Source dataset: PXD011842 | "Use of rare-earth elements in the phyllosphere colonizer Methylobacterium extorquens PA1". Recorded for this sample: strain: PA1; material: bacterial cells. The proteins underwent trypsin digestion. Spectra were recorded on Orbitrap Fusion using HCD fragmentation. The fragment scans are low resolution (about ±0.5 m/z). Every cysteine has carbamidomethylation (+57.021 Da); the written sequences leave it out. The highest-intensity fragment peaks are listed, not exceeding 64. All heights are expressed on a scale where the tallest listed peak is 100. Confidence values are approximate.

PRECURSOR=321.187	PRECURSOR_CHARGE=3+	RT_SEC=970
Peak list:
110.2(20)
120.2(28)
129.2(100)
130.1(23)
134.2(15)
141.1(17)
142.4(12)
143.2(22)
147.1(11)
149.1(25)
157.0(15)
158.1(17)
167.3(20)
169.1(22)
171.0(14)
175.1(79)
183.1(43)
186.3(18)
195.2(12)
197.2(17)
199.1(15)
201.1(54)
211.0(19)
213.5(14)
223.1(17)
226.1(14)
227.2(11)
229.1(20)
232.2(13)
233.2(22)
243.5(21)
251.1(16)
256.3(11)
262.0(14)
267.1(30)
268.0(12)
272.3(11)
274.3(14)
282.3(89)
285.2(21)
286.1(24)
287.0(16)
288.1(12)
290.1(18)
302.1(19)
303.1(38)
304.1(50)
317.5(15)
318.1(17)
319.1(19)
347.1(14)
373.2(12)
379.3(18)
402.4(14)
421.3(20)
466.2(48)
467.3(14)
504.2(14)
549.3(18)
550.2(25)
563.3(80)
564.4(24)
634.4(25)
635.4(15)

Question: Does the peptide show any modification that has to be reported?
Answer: No.

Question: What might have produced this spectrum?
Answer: VEVAPYKR 99%

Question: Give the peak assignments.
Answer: 175.1 (y1), 303.1 (y2), 466.2 (y3), 563.3 (y4), 282.3 (y4²⁺), 634.4 (y5), 229.1 (b2), 285.2 (y2-H2O), 286.1 (y2-NH3), 211.0 (b2-H2O), 201.1 (a2), 467.3 (y3 13C), 564.4 (y4 13C)

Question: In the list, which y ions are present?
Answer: y1, y2, y3, y4 and y5.